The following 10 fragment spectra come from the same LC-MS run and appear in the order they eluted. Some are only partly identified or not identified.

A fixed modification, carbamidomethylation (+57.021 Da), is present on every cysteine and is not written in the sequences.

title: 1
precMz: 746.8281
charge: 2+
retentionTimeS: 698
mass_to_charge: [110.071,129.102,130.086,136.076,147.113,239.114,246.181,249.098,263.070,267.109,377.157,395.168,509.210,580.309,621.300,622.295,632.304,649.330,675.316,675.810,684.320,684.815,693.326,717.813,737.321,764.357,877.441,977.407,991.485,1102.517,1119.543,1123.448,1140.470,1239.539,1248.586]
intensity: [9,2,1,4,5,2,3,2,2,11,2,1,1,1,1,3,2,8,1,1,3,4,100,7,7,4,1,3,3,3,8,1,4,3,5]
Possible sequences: unknown

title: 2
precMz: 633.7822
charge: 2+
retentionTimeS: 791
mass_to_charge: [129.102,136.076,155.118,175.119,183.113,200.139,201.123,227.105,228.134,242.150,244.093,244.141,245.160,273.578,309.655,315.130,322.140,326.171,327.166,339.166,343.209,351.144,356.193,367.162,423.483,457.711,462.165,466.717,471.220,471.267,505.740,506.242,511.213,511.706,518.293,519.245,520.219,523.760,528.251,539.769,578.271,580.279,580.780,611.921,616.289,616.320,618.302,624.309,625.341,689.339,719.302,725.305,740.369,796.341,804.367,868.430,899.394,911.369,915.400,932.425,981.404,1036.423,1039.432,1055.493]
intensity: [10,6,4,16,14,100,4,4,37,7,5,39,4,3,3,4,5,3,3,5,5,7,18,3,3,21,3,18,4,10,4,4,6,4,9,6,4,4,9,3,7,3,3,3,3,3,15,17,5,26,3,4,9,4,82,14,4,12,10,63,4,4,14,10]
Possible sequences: {"NLQDAM[+31.9898]QVCR": 0.90}
Formula: C48H83N17O19S2
Theoretical neutral mass: 1265.5493 Da
Peak identities: y1 +R (175.119) | y5 (725.305) | y6 +A (796.341) | y7 +D (911.369) | y8 +Q (1039.432) | y8(2+) (520.219) | b2 +NL (228.134) | b3 +Q (356.193) | b4 +D (471.220) | y8-H2O(2+) (511.213) | y8-NH3(2+) (511.706) | b3-NH3 (339.166) | a2 (200.139) | internal-LQ (242.150) | internal-QD (244.093) | internal-QDA (315.130)

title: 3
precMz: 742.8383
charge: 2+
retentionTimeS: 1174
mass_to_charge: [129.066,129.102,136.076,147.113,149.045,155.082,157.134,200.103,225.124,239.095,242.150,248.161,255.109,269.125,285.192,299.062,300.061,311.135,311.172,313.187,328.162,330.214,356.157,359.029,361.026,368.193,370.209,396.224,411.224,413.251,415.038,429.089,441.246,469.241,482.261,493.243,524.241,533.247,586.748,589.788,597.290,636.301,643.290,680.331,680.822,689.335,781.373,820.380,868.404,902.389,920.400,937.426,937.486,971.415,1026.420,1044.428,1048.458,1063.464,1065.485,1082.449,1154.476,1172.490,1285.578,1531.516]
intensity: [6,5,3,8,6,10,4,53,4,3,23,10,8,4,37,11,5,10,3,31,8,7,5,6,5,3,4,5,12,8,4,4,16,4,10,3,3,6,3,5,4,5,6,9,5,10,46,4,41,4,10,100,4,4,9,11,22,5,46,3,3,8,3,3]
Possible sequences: unassigned

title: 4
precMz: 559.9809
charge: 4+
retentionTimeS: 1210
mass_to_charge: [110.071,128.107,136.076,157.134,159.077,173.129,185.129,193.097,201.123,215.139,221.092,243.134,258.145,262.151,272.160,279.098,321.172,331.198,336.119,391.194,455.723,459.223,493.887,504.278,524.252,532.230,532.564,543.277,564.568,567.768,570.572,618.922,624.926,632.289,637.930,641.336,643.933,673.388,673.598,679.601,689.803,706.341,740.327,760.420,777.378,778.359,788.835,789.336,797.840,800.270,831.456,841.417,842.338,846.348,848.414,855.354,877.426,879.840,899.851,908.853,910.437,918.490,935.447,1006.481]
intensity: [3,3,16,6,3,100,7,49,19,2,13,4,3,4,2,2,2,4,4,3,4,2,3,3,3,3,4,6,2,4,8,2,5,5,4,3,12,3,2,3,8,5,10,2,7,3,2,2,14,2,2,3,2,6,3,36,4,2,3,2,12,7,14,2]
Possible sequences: {"SIGYDDTDESH[+15.9949]CAEHIESR": 0.35, "none of these": 0.65}
Peak identities: y2 +SR (262.151) | y3 +E (391.194) | y4 +I (504.278) | y5 +H (641.336) | y5(2+) (321.172) | y7 +AE (841.417) | y15(2+) (908.853) | y17(3+) +GY (679.601) | b2 +SI (201.123) | b3 +G (258.145) | y14-H2O(2+) (842.338) | y15-H2O(2+) (899.851) | a2 (173.129) | internal-GYD (336.119) | immonium H (110.071) | immonium Y (136.076)

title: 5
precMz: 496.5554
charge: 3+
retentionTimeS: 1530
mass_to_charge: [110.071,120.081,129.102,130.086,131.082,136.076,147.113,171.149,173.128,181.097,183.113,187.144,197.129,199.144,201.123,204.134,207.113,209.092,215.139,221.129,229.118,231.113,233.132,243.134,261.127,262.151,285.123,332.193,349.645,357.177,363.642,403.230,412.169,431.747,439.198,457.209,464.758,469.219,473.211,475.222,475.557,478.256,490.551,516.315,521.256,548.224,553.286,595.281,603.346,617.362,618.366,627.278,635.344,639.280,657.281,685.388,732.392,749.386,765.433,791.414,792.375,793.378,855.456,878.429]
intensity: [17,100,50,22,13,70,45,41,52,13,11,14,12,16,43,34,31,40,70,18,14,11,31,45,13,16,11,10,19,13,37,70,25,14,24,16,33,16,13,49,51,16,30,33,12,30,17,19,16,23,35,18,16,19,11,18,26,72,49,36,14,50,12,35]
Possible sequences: {"AYGPGIEPTGNM[+15.9949]VK with a calcium ion in place of two protons (+37.947 Da); the site is not settled": 0.20, "AYGP[+15.9949]GIEPTGNMVK, carrying a calcium ion in place of two protons (+37.947 Da) at an undetermined site": 0.15, "none of these": 0.65}
Peak identities, taking the likeliest candidate: y1 +K (147.113) | y12(2+) (627.278) | y1-H2O (129.102) | y1-NH3 (130.086) | y12-CH4SO(2+) (595.281) | a2 (207.113) | p-CH4SO(3+) (475.222) | p-H2O(3+) (490.551) | immonium Y (136.076) | p-CH4SO(3+) iso1 (475.557)

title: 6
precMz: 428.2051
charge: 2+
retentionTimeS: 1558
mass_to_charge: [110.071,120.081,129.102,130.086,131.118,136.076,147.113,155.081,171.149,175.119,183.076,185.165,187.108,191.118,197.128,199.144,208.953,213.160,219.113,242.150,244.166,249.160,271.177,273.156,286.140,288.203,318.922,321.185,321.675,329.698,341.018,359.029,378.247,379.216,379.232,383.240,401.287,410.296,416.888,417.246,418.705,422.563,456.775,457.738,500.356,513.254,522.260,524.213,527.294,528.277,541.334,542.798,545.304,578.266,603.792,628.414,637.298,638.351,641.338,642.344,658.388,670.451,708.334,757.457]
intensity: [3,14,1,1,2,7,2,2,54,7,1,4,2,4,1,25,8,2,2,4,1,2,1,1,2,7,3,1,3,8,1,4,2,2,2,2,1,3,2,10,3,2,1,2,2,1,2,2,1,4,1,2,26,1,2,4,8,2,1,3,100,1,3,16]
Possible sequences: {"FALDM[+31.9898]AR": 0.40, "none of these": 0.60}
Peak identities: y1 +R (175.119) | y4 +DM[+31.9898]A (524.213) | y5 +L (637.298) | y6 +A (708.334) | b2 +FA (219.113) | a2 (191.118) | immonium F (120.081)

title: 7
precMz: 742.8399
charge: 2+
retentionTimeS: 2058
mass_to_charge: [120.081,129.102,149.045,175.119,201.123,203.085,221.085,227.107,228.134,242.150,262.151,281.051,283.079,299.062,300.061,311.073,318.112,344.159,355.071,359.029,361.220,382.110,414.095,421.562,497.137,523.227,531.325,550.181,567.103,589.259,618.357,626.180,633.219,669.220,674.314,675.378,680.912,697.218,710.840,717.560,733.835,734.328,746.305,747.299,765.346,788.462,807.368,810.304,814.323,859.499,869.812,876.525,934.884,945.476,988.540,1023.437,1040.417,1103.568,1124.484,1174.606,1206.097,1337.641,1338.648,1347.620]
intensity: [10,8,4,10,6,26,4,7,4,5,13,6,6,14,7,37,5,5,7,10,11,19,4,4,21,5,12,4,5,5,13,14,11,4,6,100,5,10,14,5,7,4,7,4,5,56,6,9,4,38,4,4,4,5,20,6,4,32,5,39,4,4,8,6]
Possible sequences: {"M[+15.9949]M[+31.9898]ADEALGSGLVSR": 0.90}
Formula: C58H101N17O24S2
Theoretical neutral mass: 1483.6647 Da
Peak identities: y1 +R (175.119) | y2 +S (262.151) | y3 +V (361.220) | y5 +GL (531.325) | y6 +S (618.357) | y7 +G (675.378) | y8 +L (788.462) | y9 +A (859.499) | y10 +E (988.540) | y11 +D (1103.568) | y12 +A (1174.606) | y13 +M[+31.9898] (1337.641) | b2 +M[+15.9949]M[+31.9898] (311.073) | b3 +A (382.110) | b4 +D (497.137) | b5 +E (626.180) | b6 +A (697.218) | b7 +L (810.304) | b3-CH4SO (318.112) | b6-CH4SO (633.219) | b7-CH4SO (746.305) | a2 (283.079) | a6 (669.220) | p-CH4SO(2+) (710.840) | p-H2O(2+) (733.835) | p-NH3(2+) (734.328) | internal-ALG (242.150)

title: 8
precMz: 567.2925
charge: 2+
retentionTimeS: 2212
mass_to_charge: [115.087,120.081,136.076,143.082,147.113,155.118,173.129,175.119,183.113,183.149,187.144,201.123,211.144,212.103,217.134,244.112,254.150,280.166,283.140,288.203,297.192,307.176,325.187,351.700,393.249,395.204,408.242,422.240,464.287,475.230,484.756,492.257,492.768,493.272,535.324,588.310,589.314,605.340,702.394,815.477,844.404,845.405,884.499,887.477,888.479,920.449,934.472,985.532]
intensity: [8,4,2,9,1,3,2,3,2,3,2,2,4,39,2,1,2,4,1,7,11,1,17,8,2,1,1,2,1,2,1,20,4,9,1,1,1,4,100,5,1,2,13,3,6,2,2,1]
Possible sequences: unassigned

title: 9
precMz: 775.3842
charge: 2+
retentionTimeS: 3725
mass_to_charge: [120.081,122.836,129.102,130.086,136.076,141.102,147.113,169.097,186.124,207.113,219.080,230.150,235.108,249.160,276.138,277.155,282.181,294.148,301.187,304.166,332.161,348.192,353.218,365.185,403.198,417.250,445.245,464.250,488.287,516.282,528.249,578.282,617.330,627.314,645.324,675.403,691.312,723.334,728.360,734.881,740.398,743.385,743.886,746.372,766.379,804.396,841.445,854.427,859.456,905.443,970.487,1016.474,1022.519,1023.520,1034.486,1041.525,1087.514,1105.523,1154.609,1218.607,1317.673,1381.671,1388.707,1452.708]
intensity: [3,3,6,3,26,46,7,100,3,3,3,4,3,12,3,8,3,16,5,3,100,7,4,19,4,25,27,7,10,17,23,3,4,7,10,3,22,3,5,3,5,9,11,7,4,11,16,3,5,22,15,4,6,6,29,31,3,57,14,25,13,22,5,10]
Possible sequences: {"PAYLAETLYYAM[+15.9949]K": 0.99}
Formula: C73H108N14O21S
Theoretical neutral mass: 1548.7534 Da
Peak identities: y1 +K (147.113) | y2 +M[+15.9949] (294.148) | y3 +A (365.185) | y4 +Y (528.249) | y5 +Y (691.312) | y6 +L (804.396) | y7 +T (905.443) | y8 +E (1034.486) | y9 +A (1105.523) | y10 +L (1218.607) | y11 +Y (1381.671) | y12 +A (1452.708) | b2 +PA (169.097) | b3 +Y (332.161) | b4 +L (445.245) | b5 +A (516.282) | b6 +E (645.324) | b7 +T (746.372) | b8 +L (859.456) | b9 +Y (1022.519) | y1-H2O (129.102) | y1-NH3 (130.086) | y2-CH4SO (230.150) | y2-H2O (276.138) | y3-CH4SO (301.187) | y4-CH4SO (464.250) | y6-CH4SO (740.398) | y8-CH4SO (970.487) | y8-H2O (1016.474) | y9-CH4SO (1041.525) | y9-H2O (1087.514) | y10-CH4SO (1154.609) | y11-CH4SO (1317.673) | y12-CH4SO (1388.707) | b6-H2O (627.314) | b7-H2O (728.360) | b8-H2O (841.445) | a2 (141.102) | a3 (304.166) | a4 (417.250) | a5 (488.287) | a6 (617.330) | p-CH4SO(2+) (743.385) | p-H2O(2+) (766.379) | internal-AY-CO (207.113) | internal-AM[+15.9949] (219.080) | internal-AY (235.108) | internal-YL-CO (249.160) | internal-YL (277.155) | internal-AYL (348.192) | immonium Y (136.076) | p-CH4SO(2+) iso1 (743.886) | b9 iso1 (1023.520)

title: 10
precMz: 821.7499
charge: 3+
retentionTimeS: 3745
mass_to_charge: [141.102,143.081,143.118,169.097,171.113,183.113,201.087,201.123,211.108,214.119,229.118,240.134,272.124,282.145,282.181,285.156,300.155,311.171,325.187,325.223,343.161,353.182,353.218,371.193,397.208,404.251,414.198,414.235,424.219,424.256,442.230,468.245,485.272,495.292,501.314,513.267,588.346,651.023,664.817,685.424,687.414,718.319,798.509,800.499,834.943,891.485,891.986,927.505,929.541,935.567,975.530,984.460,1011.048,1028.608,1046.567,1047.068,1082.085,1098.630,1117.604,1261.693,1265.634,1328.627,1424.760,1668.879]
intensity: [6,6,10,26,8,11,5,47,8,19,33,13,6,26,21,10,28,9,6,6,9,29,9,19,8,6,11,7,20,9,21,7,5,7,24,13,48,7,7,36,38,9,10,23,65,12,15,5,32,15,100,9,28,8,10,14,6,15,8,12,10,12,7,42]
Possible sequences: {"AVCGFH[+15.9949]LGYLDGEVELVSGVVAR": 0.35, "none of these": 0.65}
Peak identities: y5 (501.314) | y6 +S (588.346) | y7 +V (687.414) | y8 +L (800.499) | y9 +E (929.541) | y10 +V (1028.608) | b2 +AV (171.113) | b13(2+) (718.319) | a2 (143.118)

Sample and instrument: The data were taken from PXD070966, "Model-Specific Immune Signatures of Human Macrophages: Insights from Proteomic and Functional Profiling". organism=Homo sapiens. Sample details: material: PBMC-derived macrophages; treatment: untreated; time: 48 h; medium: RPMI-1640 with 5% human serum and M-CSF. Protease: trypsin. Precursors were fragmented using HCD; instrument: Orbitrap Exploris 480.